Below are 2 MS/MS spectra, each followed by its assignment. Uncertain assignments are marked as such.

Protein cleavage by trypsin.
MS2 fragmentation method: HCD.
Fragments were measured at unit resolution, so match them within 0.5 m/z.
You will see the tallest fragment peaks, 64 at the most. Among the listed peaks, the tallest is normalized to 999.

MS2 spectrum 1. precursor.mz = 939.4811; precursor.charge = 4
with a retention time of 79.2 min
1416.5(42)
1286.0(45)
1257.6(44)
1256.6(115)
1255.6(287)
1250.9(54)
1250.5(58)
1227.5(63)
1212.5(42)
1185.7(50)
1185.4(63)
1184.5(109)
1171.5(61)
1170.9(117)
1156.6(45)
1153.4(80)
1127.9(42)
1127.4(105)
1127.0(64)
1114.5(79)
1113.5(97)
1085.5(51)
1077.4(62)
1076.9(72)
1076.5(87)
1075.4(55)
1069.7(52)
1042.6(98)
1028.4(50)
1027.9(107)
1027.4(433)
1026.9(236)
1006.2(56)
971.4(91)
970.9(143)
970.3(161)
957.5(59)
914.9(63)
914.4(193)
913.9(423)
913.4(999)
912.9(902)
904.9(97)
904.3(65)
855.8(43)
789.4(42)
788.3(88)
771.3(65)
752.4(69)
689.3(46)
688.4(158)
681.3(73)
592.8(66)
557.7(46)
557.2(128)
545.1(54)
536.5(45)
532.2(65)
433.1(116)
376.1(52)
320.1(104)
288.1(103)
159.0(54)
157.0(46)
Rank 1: (carb)-LYLVRPEQAAAC(cam)STVLDPNVLVTC(cam)NRPEQEIR [0.80]
Labelled peaks: {"y2": 288.1, "y6": 771.3, "y15 2+": 913.4, "y16 2+": 970.3, "y17 2+": 1027.4, "y18 2+": 1076.5, "y19 2+": 1127.4, "y20 2+": 1170.9, "y21 2+": 1250.5, "y22 2+": 1286.0, "b2": 320.1, "b3": 433.1, "b4": 532.2, "b5": 688.4, "b8": 1042.6, "b9": 1113.5, "b9 2+": 557.2, "b10": 1184.5, "b10 2+": 592.8, "b11": 1255.6, "a9": 1085.5, "b5 isotope": 689.3, "b9 isotope": 1114.5, "b10 isotope": 1185.4, "b11 isotope": 1256.6}

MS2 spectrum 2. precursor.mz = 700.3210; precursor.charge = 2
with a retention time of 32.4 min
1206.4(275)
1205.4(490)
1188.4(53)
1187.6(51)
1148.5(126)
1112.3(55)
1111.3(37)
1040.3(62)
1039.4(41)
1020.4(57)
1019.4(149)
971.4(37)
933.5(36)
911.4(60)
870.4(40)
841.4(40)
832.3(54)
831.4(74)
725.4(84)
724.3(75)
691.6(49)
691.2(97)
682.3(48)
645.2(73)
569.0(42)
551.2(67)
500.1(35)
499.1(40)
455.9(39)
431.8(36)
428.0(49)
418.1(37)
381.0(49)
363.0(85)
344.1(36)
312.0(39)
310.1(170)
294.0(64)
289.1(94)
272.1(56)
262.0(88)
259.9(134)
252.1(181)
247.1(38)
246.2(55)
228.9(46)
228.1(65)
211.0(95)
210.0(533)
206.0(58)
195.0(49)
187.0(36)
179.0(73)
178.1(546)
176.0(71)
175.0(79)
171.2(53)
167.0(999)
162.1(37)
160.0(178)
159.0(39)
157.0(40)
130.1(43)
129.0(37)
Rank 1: H(cam)GESTWNLENR [0.80]; alternatively (cam)-HGESTWNLENR [0.10]
Labelled peaks (top candidate): {"y1": 175.0, "y2": 289.1, "y3": 418.1, "y5": 645.2, "y6": 831.4, "y8": 1019.4, "y9": 1148.5, "y10": 1205.4, "b2": 252.1, "b3": 381.0, "b9": 1111.3, "y1-H2O": 157.0, "y2-NH3": 272.1, "y10-H2O": 1187.6, "y10-NH3": 1188.4, "b3-H2O": 363.0, "b5-H2O": 551.2, "a1": 167.0, "p-H2O 2+": 691.2, "Imm-W": 159.0, "y8 isotope": 1020.4, "y10 isotope": 1206.4}